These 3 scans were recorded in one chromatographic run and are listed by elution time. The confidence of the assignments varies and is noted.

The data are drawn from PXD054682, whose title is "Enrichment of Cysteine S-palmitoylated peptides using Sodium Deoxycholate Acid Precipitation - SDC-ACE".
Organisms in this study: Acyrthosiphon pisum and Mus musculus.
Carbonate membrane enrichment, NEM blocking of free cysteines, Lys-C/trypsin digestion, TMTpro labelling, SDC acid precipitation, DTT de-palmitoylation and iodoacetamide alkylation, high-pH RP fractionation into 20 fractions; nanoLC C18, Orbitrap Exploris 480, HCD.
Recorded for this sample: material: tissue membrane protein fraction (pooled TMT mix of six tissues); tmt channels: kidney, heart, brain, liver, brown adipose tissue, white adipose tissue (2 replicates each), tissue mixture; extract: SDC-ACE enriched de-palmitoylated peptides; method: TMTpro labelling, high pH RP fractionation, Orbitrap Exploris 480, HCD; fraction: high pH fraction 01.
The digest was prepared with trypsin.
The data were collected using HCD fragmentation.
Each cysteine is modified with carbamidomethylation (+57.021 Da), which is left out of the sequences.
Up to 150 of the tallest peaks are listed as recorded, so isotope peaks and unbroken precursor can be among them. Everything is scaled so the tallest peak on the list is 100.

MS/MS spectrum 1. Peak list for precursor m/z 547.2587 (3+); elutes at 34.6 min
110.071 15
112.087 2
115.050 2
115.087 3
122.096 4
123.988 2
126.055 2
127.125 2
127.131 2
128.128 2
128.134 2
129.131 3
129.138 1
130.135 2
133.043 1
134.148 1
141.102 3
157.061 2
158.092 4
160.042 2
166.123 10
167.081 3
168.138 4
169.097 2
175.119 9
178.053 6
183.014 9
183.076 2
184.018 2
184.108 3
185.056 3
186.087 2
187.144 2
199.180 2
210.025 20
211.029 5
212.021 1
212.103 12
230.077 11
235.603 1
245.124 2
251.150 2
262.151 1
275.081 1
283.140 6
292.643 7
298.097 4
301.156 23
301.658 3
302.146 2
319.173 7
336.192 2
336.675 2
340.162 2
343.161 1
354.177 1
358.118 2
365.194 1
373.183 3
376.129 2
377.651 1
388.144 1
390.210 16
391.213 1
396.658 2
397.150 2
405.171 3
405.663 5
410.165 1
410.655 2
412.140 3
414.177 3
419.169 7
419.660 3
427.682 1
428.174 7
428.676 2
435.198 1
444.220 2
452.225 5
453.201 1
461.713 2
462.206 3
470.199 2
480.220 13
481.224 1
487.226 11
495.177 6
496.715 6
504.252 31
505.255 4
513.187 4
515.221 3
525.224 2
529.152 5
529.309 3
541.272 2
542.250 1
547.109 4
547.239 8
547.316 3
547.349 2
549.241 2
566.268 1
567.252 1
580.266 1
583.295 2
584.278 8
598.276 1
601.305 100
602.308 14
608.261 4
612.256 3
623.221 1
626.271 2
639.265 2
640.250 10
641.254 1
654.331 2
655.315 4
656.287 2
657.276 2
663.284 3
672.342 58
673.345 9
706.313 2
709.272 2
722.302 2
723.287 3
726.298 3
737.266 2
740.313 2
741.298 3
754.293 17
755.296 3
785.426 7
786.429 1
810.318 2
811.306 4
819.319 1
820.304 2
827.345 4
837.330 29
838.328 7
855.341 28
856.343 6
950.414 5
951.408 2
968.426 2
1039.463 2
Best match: N(+0.98)NIHCNTIAPNAGSR
Confidence: 0.75
Other possibilities: NN(+0.98)IHCNTIAPNAGSR [0.25]
Positional isomers that this scan does not fully resolve.
Fragment annotation under the best match: y1 at 175.119, y2 at 262.151, y3 at 319.173, y4 at 390.210, y5 at 504.252, y6 at 601.305, y6^2 at 301.156, y7 at 672.342, y7^2 at 336.675, y8 at 785.426, b2 at 230.077, b3 at 343.161, b4 at 480.220, b5 at 640.250, b6 at 754.293, b6^2 at 377.651, b7 at 855.341, b7^2 at 428.174, b8 at 968.426, b9 at 1039.463, y1-NH3 at 158.092, y2-NH3 at 245.124, y3-NH3 at 302.146, y4-NH3 at 373.183, y5-NH3 at 487.226, y6-H2O at 583.295, y6-NH3 at 584.278, y6-NH3^2 at 292.643, y7-H2O at 654.331, y7-NH3 at 655.315, b4-H2O at 462.206, b5-NH3 at 623.221, b6-NH3 at 737.266, b7-H2O at 837.330, b7-H2O^2 at 419.169, b7-NH3^2 at 419.660, b8-H2O at 950.414, a4 at 452.225, a5 at 612.256, a6 at 726.298, a7 at 827.345, AP-CO internal at 141.102, AP internal at 169.097, PN-CO internal at 184.108, NA internal at 186.087, PN internal at 212.103, IH internal at 251.150, CN internal at 275.081, APN internal at 283.140, HC internal at 298.097, PNAG internal at 340.162, APNA internal at 354.177, CNT-H2O internal at 358.118, NIH internal at 365.194, CNT internal at 376.129, HCN internal at 412.140, HCNT internal at 513.187, NIHC internal at 525.224, imm(H) at 110.071, imm(R-NH3) at 112.087, imm(C(cam)) at 133.043, y6^2 M+1 at 301.658, y4 M+1 at 391.213, b7^2 M+1 at 428.676, b4 M+1 at 481.224, y5 M+1 at 505.255, y6 M+1 at 602.308, b5 M+1 at 641.254, y7 M+1 at 673.345, b6 M+1 at 755.296, y8 M+1 at 786.429, b7-H2O M+1 at 838.328, b7 M+1 at 856.343

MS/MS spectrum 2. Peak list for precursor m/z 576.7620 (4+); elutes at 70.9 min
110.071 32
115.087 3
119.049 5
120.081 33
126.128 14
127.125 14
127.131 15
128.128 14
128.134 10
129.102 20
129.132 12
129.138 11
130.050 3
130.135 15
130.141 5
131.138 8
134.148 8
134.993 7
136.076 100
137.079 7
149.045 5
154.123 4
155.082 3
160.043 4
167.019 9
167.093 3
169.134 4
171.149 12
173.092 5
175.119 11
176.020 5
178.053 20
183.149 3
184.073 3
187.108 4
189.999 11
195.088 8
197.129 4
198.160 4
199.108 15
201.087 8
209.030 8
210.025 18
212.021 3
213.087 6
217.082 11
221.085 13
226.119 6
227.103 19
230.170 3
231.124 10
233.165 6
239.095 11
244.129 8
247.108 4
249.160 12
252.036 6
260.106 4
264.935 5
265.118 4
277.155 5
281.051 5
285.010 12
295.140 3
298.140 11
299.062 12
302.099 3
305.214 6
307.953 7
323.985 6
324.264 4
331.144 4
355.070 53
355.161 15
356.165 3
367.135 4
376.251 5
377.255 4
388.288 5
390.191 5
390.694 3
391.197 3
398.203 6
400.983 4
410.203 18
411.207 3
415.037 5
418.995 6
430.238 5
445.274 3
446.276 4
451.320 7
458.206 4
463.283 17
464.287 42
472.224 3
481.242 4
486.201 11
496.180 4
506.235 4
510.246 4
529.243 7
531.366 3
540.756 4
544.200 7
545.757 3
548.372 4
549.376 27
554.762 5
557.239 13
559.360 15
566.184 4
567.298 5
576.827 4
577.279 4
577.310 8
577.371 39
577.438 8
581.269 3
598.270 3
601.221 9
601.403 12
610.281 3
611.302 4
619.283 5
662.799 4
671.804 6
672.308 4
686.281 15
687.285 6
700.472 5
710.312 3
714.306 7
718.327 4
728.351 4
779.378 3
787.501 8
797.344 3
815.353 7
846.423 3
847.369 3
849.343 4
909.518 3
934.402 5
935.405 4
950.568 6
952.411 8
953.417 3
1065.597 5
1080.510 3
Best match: PEAGMAEYLFDKHTLGHGDES
Confidence: 0.99
Modifications: none
Chemical formula: C100H146N26O35S
Calculated mass: 2303.0165 Da
Fragment annotation: y5 at 544.200, y6 at 601.221, y7 at 714.306, y8 at 815.353, y9 at 952.411, y10 at 1080.510, y10^2 at 540.756, y11^2 at 598.270, y12^2 at 671.804, y13^2 at 728.351, b2 at 227.103, b3 at 298.140, b4 at 355.161, b5 at 486.201, b6 at 557.239, b7 at 686.281, b8 at 849.343, y2-H2O at 217.082, y8-H2O at 797.344, y9-H2O at 934.402, y12-H2O^2 at 662.799, a2 at 199.108, a5 at 458.206, a6 at 529.243, AGM internal at 260.106, GDE internal at 302.099, AGMA internal at 331.144, GHGD internal at 367.135, FDK internal at 391.197, imm(H) at 110.071, imm(F) at 120.081, imm(Y) at 136.076, imm(Y) M+1 at 137.079, b4 M+1 at 356.165, y12^2 M+1 at 672.308, b7 M+1 at 687.285, y9-H2O M+1 at 935.405, y9 M+1 at 953.417

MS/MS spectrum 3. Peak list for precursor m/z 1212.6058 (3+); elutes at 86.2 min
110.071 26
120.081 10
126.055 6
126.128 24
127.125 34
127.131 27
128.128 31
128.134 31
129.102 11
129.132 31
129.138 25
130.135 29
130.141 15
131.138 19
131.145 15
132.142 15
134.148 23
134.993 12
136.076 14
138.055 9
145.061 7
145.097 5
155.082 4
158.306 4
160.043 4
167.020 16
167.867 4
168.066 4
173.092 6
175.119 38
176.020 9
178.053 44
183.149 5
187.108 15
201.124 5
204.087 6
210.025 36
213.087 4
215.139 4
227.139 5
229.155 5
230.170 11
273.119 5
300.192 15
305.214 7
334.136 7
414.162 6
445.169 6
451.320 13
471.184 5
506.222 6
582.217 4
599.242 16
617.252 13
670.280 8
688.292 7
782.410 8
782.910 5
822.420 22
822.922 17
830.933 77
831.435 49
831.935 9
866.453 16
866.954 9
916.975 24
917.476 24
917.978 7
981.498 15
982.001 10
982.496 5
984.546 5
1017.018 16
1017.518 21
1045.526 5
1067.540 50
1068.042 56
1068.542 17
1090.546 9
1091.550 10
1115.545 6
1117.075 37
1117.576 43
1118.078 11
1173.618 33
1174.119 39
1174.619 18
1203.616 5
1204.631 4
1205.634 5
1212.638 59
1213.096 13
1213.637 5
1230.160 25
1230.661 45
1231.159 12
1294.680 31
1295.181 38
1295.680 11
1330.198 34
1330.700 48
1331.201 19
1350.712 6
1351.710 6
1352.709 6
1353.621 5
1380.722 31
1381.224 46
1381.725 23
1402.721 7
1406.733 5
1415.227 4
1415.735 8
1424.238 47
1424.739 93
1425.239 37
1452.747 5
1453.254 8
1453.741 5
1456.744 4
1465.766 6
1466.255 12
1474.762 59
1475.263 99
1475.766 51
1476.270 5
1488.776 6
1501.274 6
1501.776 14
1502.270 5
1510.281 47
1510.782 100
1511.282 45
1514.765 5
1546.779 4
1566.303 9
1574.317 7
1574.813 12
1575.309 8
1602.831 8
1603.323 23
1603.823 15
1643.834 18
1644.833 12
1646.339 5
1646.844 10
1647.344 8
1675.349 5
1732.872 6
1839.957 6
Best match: ATN(+0.98)GSGQATSTAELLVTAETAPPNFSQRLQSMTVR
Confidence: 0.90
Modifications: deamidation on N3
Chemical formula: C152H251N45O56S
Calculated mass: 3634.7897 Da
Fragment annotation: y1 at 175.119, y10 at 1205.634, y11 at 1352.709, y13^2 at 782.410, y14^2 at 830.933, y15^2 at 866.453, y16^2 at 916.975, y17^2 at 981.498, y18^2 at 1017.018, y19^2 at 1067.540, y20^2 at 1117.075, y21^2 at 1173.618, y22^2 at 1230.160, y23^2 at 1294.680, y24^2 at 1330.198, y25^2 at 1380.722, y26^2 at 1424.238, y27^2 at 1474.762, y28^2 at 1510.281, y29^2 at 1574.317, y30^2 at 1602.831, y31^2 at 1646.339, b2 at 173.092, b7 at 617.252, b8 at 688.292, y13-NH3 at 1546.779, y14-NH3 at 1643.834, y14-NH3^2 at 822.420, y26-H2O^2 at 1415.227, y27-H2O^2 at 1465.766, y27-NH3^2 at 1466.255, y28-H2O^2 at 1501.274, y28-NH3^2 at 1501.776, b2-H2O at 155.082, b5-H2O at 414.162, b6-H2O at 471.184, b7-H2O at 599.242, b8-H2O at 670.280, a2 at 145.097, GS internal at 145.061, VT internal at 201.124, SGQ internal at 273.119, imm(F) at 120.081, y13^2 M+1 at 782.910, y14-NH3^2 M+1 at 822.922, y14^2 M+1 at 831.435, y14^2 M+2 at 831.935, y15^2 M+1 at 866.954, y16^2 M+1 at 917.476, y16^2 M+2 at 917.978, y17^2 M+1 at 982.001, y17^2 M+2 at 982.496, y18^2 M+1 at 1017.518, y19^2 M+1 at 1068.042, y19^2 M+2 at 1068.542, y20^2 M+1 at 1117.576, y20^2 M+2 at 1118.078, y21^2 M+1 at 1174.119, y21^2 M+2 at 1174.619, y22^2 M+1 at 1230.661, y22^2 M+2 at 1231.159, y23^2 M+1 at 1295.181, y23^2 M+2 at 1295.680, y24^2 M+1 at 1330.700, y24^2 M+2 at 1331.201, y25^2 M+1 at 1381.224, y25^2 M+2 at 1381.725, y26-H2O^2 M+1 at 1415.735, y26^2 M+1 at 1424.739, y26^2 M+2 at 1425.239, y27^2 M+1 at 1475.263, y27^2 M+2 at 1475.766, y27^2 M+3 at 1476.270, y28-NH3^2 M+1 at 1502.270, y28^2 M+1 at 1510.782, y28^2 M+2 at 1511.282, y29^2 M+1 at 1574.813, y29^2 M+2 at 1575.309, y30^2 M+1 at 1603.323, y30^2 M+2 at 1603.823, y14-NH3 M+1 at 1644.833, y31^2 M+1 at 1646.844, y31^2 M+2 at 1647.344